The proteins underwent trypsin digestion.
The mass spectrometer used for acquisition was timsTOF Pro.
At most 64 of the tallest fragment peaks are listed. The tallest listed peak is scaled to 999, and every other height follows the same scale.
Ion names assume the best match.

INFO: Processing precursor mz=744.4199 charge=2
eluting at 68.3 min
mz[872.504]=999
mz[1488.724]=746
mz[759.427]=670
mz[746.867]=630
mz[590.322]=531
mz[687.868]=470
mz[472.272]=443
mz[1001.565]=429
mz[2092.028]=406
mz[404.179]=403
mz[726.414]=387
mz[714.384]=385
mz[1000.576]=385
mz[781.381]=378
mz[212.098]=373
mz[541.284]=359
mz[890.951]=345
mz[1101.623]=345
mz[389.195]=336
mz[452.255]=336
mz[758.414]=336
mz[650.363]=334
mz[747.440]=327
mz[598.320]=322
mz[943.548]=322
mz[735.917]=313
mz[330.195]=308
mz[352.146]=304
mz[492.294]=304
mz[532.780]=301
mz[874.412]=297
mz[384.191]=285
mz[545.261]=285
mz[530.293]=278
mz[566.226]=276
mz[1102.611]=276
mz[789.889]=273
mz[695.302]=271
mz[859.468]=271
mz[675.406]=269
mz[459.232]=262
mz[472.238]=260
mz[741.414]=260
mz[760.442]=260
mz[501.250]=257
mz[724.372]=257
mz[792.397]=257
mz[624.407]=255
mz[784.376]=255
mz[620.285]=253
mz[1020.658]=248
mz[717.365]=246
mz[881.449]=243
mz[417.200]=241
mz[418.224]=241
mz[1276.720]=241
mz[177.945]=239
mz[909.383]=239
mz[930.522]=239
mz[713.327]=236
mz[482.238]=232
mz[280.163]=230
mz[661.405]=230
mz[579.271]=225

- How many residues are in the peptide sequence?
  The peptide is 15 residues long.

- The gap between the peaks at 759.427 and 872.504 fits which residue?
  Difference 113.077, in line with leucine or isoleucine (L/I) (residue mass 113.084).

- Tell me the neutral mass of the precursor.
  Result 1486.825 Da; calc: (m/z − 1.00728) × 2.

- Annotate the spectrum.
  472.272 y4 | 759.427 y7 | 872.504 y8 | 943.548 y9 | 1000.576 y10 | 1101.623 y11 | 687.868 y14 2+ | 741.414 y7-H2O | 598.320 b7-H2O | 735.917 p-NH3 2+ | 417.200 internal-SLSE

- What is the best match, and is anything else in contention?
  - IVSSTGALSLSEVPK (99%)

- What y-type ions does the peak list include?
  y4, y7, y8, y9, y10, y11 and y14.

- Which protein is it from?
  Dihydrolipoyl dehydrogenase, mitochondrial (dld1, O00087), residues 204 to 218.

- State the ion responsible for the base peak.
  Identity of m/z 872.504: y8 - the last 8 residues (LSLSEVPK), charge 1+.